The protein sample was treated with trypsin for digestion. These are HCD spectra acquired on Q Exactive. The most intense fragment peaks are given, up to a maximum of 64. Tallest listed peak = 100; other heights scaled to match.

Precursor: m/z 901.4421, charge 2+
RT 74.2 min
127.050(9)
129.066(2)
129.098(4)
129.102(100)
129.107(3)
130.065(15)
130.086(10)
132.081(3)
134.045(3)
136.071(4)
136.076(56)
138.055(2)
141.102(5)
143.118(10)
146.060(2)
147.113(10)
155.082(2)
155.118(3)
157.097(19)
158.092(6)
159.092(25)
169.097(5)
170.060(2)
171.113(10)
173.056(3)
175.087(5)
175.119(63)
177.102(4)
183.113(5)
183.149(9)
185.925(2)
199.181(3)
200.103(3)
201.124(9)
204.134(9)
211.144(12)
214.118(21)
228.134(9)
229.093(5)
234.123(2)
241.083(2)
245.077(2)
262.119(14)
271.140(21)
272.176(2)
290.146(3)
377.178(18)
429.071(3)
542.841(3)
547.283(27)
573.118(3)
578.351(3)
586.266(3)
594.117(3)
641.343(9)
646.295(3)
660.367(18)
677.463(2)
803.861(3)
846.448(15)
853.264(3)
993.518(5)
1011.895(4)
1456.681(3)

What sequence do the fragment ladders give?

The precursor m/z of 901.4421 at charge 2+ translates to a neutral mass of 1800.870 Da.

y ladder as read from the C-terminus, with water plus a proton (19.018) as the base:
y1 175.119: +156.101 = R
y2 290.146: +115.027 = D
y3 377.178: +87.032 = S
y5 547.283: +170.105 = a gap (could be A + V, or G + L/I, in either order)
y6 660.367: +113.084 = L/I
y7 846.448: +186.081 = W
y8 993.518: +147.070 = F
End of the y ladder to MH+: 808.36 = a gap that this step does not resolve

b series, reading in from the N-terminus, initial value a proton (1.007):
b? 157.097: +156.090 = a gap (could be R, or G + V, in either order)
b? 214.118: +57.021 = G
b? 271.140: +57.022 = G
b? 646.295: +375.155 = a gap that this step does not resolve

The complement of y 993.518 lies 163.07 from b 646.295: Y

These steps get as far as [156.090 Da]GG[375.155 Da]YFWL[170.105 Da]SDR, leaving the gaps open. L stands for leucine or isoleucine, which have the same mass.

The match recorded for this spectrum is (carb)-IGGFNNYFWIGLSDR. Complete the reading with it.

(carb)-I accounts for the 156.090 gap (calc. 156.090).
FNN accounts for the 375.155 gap (calc. 375.154).
GL accounts for the 170.105 gap (calc. 170.106).
Peptide mass: 1800.858 Da (calculated).

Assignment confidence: strong
Ions assigned: 175.119 = y1 +R, 290.146 = y2 +D, 377.178 = y3 +S, 547.283 = y5 +GL, 660.367 = y6 +I, 846.448 = y7 +W, 993.518 = y8 +F, 157.097 = b1 +(carb)-I, 214.118 = b2 +G, 271.140 = b3 +G, 646.295 = b6 +FNN, 158.092 = y1-NH3, 129.102 = a1, 143.118 = int IG-CO, 171.113 = int IG, 183.113 = int LS-H2O, 201.124 = int LS, 229.093 = int NN, 234.123 = int FN-CO, 262.119 = int FN, 136.076 = immonium Y, 159.092 = immonium W